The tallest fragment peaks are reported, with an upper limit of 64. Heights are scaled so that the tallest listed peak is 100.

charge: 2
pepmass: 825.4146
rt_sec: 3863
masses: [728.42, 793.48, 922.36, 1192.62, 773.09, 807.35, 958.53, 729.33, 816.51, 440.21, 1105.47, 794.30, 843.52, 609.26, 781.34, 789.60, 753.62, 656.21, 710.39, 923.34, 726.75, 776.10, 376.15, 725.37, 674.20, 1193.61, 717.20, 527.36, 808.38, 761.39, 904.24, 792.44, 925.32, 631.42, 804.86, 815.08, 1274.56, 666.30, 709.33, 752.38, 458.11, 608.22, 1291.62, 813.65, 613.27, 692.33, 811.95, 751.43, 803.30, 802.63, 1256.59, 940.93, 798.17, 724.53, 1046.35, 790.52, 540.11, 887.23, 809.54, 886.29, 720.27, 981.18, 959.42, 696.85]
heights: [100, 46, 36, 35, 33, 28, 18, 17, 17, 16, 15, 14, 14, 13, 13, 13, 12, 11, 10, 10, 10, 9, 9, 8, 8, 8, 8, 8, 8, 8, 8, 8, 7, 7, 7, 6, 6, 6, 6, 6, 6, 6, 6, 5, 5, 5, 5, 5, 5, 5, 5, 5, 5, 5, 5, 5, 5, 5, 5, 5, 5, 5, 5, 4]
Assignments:
728.42  y5
922.36  b9
1192.62  y9
807.35  b8
958.53  y7
729.33  y5 13C
816.51  parent-H2O 2+
440.21  b5-H2O
1105.47  y8
843.52  y6
710.39  y5-H2O
923.34  b9 13C
376.15  y1
1193.61  y9 13C
527.36  b6-H2O
808.38  b8 13C
631.42  y4
1274.56  b13
458.11  b5
1291.62  y10
692.33  b7
1256.59  b13-H2O
959.42  y7 13C
696.85  y11 2+
Matches:
  GEATVSFDDPPSAK[TMT6plex] - 99%
Chemical formula: C69[13C]4H113N16[15N]O26
Matched intensity: 53%
Cleavages seen: 9 of 13

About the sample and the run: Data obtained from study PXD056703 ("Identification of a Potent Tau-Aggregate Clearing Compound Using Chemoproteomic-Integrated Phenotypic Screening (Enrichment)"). Taxonomy: Homo sapiens. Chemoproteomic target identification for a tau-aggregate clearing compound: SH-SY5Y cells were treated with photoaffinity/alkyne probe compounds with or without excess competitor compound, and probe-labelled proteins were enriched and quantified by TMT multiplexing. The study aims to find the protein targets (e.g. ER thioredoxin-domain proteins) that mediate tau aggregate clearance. The digest was prepared with trypsin. Fragmentation: CID; instrument: Orbitrap Fusion Lumos. Low-resolution MS/MS; allow 0.5 m/z on fragment masses.